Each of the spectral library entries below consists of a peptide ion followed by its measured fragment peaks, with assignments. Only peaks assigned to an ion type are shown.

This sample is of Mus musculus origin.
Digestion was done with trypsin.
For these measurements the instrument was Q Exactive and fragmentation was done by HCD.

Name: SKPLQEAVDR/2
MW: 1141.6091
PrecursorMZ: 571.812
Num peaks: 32
101.072 2 Imm-Q
112.087 2 Imm-R-NH3
158.093 1 y1-NH3
171.113 3 AV internal
175.119 25 y1
183.149 26 PL-CO internal
198.124 13 b2-H2O
199.107 3 b2-NH3
211.144 16 PL internal
216.134 28 b2
242.149 2 LQ internal
290.145 2 y2
296.161 2 b3-NH3
313.189 2 b3
339.203 9 PLQ internal
350.175 2 y6-H2O^2
389.215 3 y3
455.735 4 y8-NH3^2
460.251 9 y4
464.248 62 y8^2
468.245 3 PLQE internal
528.298 3 y9^2
539.281 3 PLQEA internal
562.808 1 precursor-H2O^2
589.293 14 y5
638.351 1 PLQEAV internal
699.339 2 y6-H2O
700.326 4 y6-NH3
717.351 34 y6
830.436 17 y7
910.456 2 y8-NH3
927.487 100 y8
How sure: firm

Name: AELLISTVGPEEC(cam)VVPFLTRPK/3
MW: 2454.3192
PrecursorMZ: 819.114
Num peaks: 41
102.056 3 Imm-E
120.081 4 Imm-F
155.081 5 GP internal
173.092 20 a2
199.180 17 LL-CO internal
201.087 64 b2
227.102 5 PE internal
227.176 18 LL internal
243.135 6 EL internal
244.164 5 y2
284.125 6 GPE internal
286.176 6 a3
314.171 92 b3
356.145 8 PEE internal
356.219 5 ELL internal
383.192 5 VGPE internal
399.260 14 a4
413.166 9 GPEE internal
427.255 36 b4
429.763 8 y7^2
501.311 12 y4
516.172 4 PEEC(cam) internal
609.359 5 b6-H2O
614.397 3 y5
615.357 4 PFLTR internal
786.417 16 y13^2
814.927 21 y14^2
815.428 24 y14^2+i
841.489 3 y7-NH3
858.517 100 y7
864.452 9 y15^2
914.983 6 y16^2
915.481 8 y16^2+i
957.587 21 y8
958.499 13 y17^2
959.002 21 y17^2+i
1015.036 12 y18^2
1056.654 8 y9
1216.685 14 y10
1345.715 5 y11
1628.842 7 y14
How sure: firm

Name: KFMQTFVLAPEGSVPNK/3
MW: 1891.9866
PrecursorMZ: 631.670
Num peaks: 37
101.072 7 Imm-Q
120.081 44 Imm-F
129.102 61 y1-H2O
130.087 11 y1-NH3
147.113 18 y1
185.165 39 VL-CO internal
199.108 17 PE-CO internal
212.103 13 PN internal
213.160 16 VL internal
227.102 21 PE internal
249.123 8 TF internal
261.156 8 y2
284.124 19 PEG internal
340.200 6 y3-H2O
341.181 10 y3-NH3
358.208 95 y3
371.154 8 PEGS internal
383.193 7 b6-H2O^2
392.198 7 b6^2
414.216 100 y8^2
441.732 7 b7^2
442.233 7 b7^2+i
449.736 7 y9^2
457.277 9 y4
470.220 11 PEGSV internal
601.330 36 y6
618.300 9 b5-H2O
636.318 12 b5
730.371 23 y7
783.385 31 b6
827.424 78 y8
854.455 6 a7
865.433 6 b7-NH3
882.453 48 b7
898.461 9 y9
995.533 21 b8
1066.576 11 b9
How sure: firm

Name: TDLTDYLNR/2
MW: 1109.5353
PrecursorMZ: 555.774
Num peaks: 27
136.076 100 Imm-Y
175.119 28 y1
187.144 11 LT-CO internal
189.087 45 a2
197.129 5 LT-H2O internal
199.071 5 b2-H2O
215.138 12 LT internal
217.082 84 b2
249.159 50 YL-CO internal
272.135 8 y2-NH3
277.154 8 YL internal
289.161 11 y2
312.154 11 b3-H2O
330.165 17 b3
380.147 4 TDY internal
385.215 4 y3-NH3
402.245 14 y3
413.202 7 b4-H2O
528.226 3 b5-H2O
548.282 4 y4-NH3
565.309 73 y4
680.335 69 y5
763.376 3 y6-H2O
781.382 89 y6
876.454 8 y7-H2O
877.446 5 y7-NH3
894.467 49 y7
How sure: firm